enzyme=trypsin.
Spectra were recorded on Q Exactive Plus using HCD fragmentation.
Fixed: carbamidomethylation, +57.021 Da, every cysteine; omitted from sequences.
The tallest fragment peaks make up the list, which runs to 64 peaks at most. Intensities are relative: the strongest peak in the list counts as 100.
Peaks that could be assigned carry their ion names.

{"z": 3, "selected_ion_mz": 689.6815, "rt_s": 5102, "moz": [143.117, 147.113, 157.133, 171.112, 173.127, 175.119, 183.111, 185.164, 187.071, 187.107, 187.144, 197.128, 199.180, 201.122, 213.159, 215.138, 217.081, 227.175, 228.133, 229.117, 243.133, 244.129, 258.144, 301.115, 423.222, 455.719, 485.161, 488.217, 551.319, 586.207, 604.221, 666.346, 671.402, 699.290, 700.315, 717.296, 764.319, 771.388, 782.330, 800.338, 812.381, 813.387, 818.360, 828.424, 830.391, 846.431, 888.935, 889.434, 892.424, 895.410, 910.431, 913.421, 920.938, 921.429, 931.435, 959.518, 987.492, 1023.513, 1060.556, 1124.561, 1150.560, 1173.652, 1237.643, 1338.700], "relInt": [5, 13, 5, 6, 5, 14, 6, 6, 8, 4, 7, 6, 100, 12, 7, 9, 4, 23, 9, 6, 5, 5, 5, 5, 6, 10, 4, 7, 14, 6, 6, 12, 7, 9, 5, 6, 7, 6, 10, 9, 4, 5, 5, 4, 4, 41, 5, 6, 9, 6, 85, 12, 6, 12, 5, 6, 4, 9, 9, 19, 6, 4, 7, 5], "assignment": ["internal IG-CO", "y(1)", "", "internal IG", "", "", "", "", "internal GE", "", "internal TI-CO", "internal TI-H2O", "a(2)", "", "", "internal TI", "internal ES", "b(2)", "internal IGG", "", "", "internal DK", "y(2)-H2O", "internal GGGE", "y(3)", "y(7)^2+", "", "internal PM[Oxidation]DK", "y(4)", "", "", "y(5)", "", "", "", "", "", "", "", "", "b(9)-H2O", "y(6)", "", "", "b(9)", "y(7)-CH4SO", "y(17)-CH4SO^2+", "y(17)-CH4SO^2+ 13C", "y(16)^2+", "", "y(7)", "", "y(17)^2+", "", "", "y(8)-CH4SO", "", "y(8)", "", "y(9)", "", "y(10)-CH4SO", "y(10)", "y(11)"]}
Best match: LIGGGESDTITIPM[Oxidation]DKFEK (confident)
Mods: oxidation on M14
Formula: C90H147N21O32S
Calculated mass: 2066.0242 Da
Precursor error: -0.7 ppm
Intensity explained: 69%
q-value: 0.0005